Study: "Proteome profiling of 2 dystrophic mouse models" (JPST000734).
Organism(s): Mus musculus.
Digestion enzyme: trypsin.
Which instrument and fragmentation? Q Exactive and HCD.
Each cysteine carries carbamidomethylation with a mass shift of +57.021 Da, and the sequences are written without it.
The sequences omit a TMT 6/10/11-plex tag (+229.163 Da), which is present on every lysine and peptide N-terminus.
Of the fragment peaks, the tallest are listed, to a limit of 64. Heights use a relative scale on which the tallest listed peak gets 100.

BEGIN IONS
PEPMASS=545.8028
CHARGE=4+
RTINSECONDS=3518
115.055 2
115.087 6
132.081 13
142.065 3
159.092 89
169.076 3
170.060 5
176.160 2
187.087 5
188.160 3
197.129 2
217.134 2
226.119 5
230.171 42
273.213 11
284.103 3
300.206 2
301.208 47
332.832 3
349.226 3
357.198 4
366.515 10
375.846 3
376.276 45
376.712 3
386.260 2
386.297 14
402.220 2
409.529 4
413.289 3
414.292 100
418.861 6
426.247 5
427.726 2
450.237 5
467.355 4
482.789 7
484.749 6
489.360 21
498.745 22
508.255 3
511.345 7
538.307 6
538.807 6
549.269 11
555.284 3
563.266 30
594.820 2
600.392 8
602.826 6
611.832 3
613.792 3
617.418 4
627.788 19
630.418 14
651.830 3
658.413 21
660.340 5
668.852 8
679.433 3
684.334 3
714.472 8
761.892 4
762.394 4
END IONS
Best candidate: unidentified
Measured neutral mass: 2179.182 Da